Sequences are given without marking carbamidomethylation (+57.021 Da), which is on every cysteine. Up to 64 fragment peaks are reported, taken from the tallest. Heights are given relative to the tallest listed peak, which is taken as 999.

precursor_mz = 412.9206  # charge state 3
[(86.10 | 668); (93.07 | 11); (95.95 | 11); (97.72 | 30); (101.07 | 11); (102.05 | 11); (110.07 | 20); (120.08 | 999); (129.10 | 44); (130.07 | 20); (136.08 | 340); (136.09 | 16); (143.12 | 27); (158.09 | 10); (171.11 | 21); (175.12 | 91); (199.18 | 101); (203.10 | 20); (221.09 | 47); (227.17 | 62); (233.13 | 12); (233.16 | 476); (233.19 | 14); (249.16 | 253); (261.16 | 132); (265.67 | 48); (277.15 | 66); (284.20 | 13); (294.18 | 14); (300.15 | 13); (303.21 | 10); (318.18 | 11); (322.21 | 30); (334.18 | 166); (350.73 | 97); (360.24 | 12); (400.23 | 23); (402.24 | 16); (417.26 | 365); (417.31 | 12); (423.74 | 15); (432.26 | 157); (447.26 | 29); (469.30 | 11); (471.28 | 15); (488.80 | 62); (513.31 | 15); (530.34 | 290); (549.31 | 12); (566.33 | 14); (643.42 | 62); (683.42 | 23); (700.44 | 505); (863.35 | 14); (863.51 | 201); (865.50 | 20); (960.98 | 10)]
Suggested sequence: FLLYGLLGGKR
Match confidence: 99%
Modifications: none
Elemental formula: C60H97N15O13
Calculated monoisotopic mass: 1235.7390 Da
Error: +0.8 ppm
Intensity explained: 93%
Bonds covered: 9 of 10
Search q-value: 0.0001
Source protein: Tenascin-X (TNXB, P22105)
Protein positions: 3515-3525
Residues the ladder does not order: F1-L2
Fragment annotation:
86.10 → Imm-L/I
120.08 → Imm-F
136.08 → Imm-Y
143.12 → int. GL-CO
158.09 → y_1-NH3
171.11 → int. GL
175.12 → y_1
199.18 → int. LL-CO
221.09 → int. YG
227.17 → int. LL
233.16 → a_2
249.16 → int. LY-CO
261.16 → b_2
265.67 → y_5 2+
277.15 → int. LY
284.20 → int. GLL
303.21 → y_2
322.21 → y_6 2+
334.18 → int. LYG
350.73 → y_7 2+
360.24 → y_3
400.23 → y_4-NH3
417.26 → y_4
423.74 → y_8-NH3 2+
432.26 → y_8 2+
447.26 → int. LLYG
488.80 → y_9 2+
513.31 → y_5-NH3
530.34 → y_5
643.42 → y_6
683.42 → y_7-NH3
700.44 → y_7
863.51 → y_8

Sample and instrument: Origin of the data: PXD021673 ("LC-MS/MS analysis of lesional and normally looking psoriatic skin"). The sample derives from Homo sapiens. Sample details: material: healthy skin; clinical group: healthy volunteer. Digestion protease: trypsin. Fragmentation was carried out by HCD, with Q Exactive as the instrument.